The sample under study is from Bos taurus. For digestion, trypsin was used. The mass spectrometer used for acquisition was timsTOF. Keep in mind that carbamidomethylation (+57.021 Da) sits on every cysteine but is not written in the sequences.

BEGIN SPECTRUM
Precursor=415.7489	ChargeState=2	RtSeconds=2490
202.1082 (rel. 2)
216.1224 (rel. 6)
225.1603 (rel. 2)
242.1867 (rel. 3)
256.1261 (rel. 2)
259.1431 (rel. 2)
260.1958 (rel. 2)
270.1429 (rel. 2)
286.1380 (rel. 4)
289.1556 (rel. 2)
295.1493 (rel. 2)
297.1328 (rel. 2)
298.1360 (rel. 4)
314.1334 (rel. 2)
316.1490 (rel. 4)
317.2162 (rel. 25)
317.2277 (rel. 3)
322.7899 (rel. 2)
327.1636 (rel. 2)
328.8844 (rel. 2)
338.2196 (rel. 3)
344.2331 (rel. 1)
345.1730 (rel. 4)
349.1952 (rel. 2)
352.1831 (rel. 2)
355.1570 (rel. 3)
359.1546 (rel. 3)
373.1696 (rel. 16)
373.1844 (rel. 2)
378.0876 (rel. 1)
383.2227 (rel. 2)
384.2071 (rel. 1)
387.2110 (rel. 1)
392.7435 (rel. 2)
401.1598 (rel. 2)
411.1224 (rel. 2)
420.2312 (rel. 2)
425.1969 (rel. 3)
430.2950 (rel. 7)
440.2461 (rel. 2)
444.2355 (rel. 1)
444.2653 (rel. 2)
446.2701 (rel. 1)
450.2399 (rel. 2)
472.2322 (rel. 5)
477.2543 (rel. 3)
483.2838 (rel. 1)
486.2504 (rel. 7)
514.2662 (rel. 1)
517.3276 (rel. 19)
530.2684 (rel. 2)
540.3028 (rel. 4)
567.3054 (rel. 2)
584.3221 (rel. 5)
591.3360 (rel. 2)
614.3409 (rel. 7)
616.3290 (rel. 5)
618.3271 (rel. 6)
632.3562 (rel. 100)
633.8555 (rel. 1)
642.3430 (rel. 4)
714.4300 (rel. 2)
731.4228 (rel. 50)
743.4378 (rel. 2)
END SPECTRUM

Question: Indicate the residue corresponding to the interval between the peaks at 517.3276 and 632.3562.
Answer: The spacing comes out at 115.0286. That corresponds to aspartate (D), residue mass 115.0269.

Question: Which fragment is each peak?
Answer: y2 at 260.20, y3 at 317.22, y4 at 430.30, y5 at 517.33, y6 at 632.36, y7 at 731.42, y6-H2O at 614.34, int. DSL-H2O at 298.14, int. DSL at 316.15, int. DSLG at 373.17

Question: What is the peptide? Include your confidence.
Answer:
  VVDSLGLK	0.99

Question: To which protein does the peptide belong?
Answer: Zona pellucida sperm-binding protein 2 (ZP2, Q9BH10), residues 73 to 80.

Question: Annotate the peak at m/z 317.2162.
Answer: The m/z 317.2162 peak is y3, meaning the last 3 residues (GLK), charge 1+.

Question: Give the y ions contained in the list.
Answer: y2, y3, y4, y5, y6 and y7.